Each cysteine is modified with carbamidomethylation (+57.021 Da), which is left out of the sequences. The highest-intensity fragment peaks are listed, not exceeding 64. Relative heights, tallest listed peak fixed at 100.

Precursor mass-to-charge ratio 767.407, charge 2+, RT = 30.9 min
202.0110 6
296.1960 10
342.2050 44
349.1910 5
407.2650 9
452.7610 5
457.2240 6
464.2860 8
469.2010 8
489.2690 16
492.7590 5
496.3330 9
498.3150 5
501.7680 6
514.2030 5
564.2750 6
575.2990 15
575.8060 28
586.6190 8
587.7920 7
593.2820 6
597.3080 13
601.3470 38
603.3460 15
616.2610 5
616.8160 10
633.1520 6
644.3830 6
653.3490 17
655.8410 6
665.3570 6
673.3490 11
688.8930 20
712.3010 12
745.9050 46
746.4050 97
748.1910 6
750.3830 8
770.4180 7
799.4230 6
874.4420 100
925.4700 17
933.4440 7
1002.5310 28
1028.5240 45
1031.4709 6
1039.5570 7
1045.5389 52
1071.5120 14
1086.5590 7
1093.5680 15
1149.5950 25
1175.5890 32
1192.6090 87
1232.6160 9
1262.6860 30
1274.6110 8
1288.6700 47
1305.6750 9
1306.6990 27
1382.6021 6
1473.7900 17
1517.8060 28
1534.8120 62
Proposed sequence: DLLFK(+43.01)DSAHGFLK
Certainty: fairly high
Mods: carbamylation on K5
Elemental formula: C71H108N18O20
Theoretical neutral mass: 1532.7987 Da
Matched intensity: 41%
Backbone bonds with an ion: 8 of 12
Protein match: Serotransferrin (TF, P02787)
Species: Homo sapiens
Order taken from the database: D1-L2, D6-A8, L12-K13
Peaks accounted for:
407.27,y3 +FLK
464.29,y4 +G
601.35,y5 +H
874.44,y8 +DSA
1045.54,y9 +K(+43.01)
1192.61,y10 +F
653.35,y11++ +L
342.21,b3 +DLL
489.27,b4 +F
564.28,b10++
1274.61,b11 +F
1028.52,y9-NH3
1175.59,y10-NH3
1288.67,y11-NH3

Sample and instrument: The sample was taken from Homo sapiens. Cleavage enzyme: trypsin. These spectra were measured on maXis.